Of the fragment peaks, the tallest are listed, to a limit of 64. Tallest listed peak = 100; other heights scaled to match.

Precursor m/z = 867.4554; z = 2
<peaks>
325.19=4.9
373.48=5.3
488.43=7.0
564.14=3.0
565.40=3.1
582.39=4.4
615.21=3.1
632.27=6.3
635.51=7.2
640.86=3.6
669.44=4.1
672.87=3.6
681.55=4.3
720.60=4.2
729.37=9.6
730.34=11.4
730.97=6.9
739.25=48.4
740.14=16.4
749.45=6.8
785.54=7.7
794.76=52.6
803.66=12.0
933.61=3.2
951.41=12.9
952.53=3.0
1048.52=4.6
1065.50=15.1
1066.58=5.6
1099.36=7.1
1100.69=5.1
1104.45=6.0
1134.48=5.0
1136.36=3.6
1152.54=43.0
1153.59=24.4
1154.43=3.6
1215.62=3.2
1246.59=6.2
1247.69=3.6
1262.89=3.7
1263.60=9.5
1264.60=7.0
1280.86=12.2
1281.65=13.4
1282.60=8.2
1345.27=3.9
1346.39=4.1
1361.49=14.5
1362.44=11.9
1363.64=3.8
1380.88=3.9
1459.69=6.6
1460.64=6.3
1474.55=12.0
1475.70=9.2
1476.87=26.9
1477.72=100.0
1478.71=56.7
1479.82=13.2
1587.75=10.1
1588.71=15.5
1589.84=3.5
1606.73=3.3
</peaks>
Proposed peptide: KQPVQ[Deamidated]SNTTNFDILK
P(correct): 90%
Molecular formula: C76H124N20O26; Calculated mass: 1732.8996 Da; Mass error: -1.9 ppm; Explained intensity: 74%; Backbone bonds with an ion: 12 of 14; From protein: Cell cycle protein GpsB (gpsB, P0CI74); Protein positions: 68-82; Organism: Bacillus subtilis; Neutral mass: 1732.896 Da
Fragment assignments:
<peaks>
325.19=4.9 = ?
373.48=5.3 = ?
488.43=7.0 = ?
564.14=3.0 = b(5)-H2O
565.40=3.1 = b(5)-NH3
582.39=4.4 = b(5)
615.21=3.1 = ?
632.27=6.3 = y(11)-H2O^2
635.51=7.2 = ?
640.86=3.6 = ?
669.44=4.1 = b(6)
672.87=3.6 = ?
681.55=4.3 = ?
720.60=4.2 = ?
729.37=9.6 = ?
730.34=11.4 = y(13)-H2O^2
730.97=6.9 = ?
739.25=48.4 = y(13)^2
740.14=16.4 = ?
749.45=6.8 = y(6)
785.54=7.7 = ?
794.76=52.6 = b(14)^2 or y(14)-H2O^2
803.66=12.0 = y(14)^2
933.61=3.2 = ?
951.41=12.9 = y(8)
952.53=3.0 = y(8) iso1
1048.52=4.6 = y(9)-NH3
1065.50=15.1 = y(9)
1066.58=5.6 = y(9) iso1
1099.36=7.1 = b(10)
1100.69=5.1 = ?
1104.45=6.0 = ?
1134.48=5.0 = y(10)-H2O
1136.36=3.6 = ?
1152.54=43.0 = y(10)
1153.59=24.4 = y(10) iso1
1154.43=3.6 = ?
1215.62=3.2 = ?
1246.59=6.2 = b(11)
1247.69=3.6 = b(11) iso1
1262.89=3.7 = ?
1263.60=9.5 = y(11)-H2O
1264.60=7.0 = ?
1280.86=12.2 = ?
1281.65=13.4 = y(11)
1282.60=8.2 = y(11) iso1
1345.27=3.9 = ?
1346.39=4.1 = ?
1361.49=14.5 = b(12)
1362.44=11.9 = b(12) iso1
1363.64=3.8 = ?
1380.88=3.9 = ?
1459.69=6.6 = y(13)-H2O
1460.64=6.3 = ?
1474.55=12.0 = b(13)
1475.70=9.2 = b(13) iso1
1476.87=26.9 = ?
1477.72=100.0 = y(13)
1478.71=56.7 = y(13) iso1
1479.82=13.2 = ?
1587.75=10.1 = b(14)
1588.71=15.5 = y(14)-NH3
1589.84=3.5 = y(14)-NH3 iso1
1606.73=3.3 = ?
</peaks>

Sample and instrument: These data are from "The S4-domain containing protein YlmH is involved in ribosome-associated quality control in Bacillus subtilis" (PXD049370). Species: Bacillus subtilis subsp. subtilis str. 168. Sample details: strain: 168; material: cells; medium: LB; extract: anti-FLAG affinity pull-down, in-gel tryptic digest. Digest: trypsin. Data were collected on Q Exactive Plus. The fragment scans are low resolution (about ±0.5 m/z).